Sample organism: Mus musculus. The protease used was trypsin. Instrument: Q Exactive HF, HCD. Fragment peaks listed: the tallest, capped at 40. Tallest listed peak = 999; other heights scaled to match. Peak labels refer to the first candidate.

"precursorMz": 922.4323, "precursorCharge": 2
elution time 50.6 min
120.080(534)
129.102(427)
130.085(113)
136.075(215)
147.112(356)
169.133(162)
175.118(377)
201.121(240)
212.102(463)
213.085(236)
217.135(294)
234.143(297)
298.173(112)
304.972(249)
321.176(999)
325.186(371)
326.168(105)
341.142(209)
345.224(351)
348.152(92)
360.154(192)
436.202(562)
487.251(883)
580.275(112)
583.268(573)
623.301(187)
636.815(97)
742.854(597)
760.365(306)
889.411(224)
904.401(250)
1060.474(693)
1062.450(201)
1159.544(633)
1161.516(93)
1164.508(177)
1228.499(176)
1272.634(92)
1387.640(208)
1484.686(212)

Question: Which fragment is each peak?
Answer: y1 at 175.118, y3 at 345.224, y5 at 623.301, y6 at 760.365, y7 at 889.411, y9 at 1060.474, y10 at 1159.544, y10^2 at 580.275, y11 at 1272.634, y11^2 at 636.815, y12 at 1387.640, y13 at 1484.686, y13^2 at 742.854, b3 at 360.154, a2 at 217.135, int PN(deam)I at 326.168, Y immonium at 136.075

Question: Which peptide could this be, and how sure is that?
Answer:
1. IMDPN(deam)IVGNEHYDVAR 0.98

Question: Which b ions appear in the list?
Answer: b3.

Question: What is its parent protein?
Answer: ATP synthase F(1) complex catalytic subunit beta, mitochondrial (Atp5f1b, P56480), residues 407 to 422.

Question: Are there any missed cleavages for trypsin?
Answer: No, none.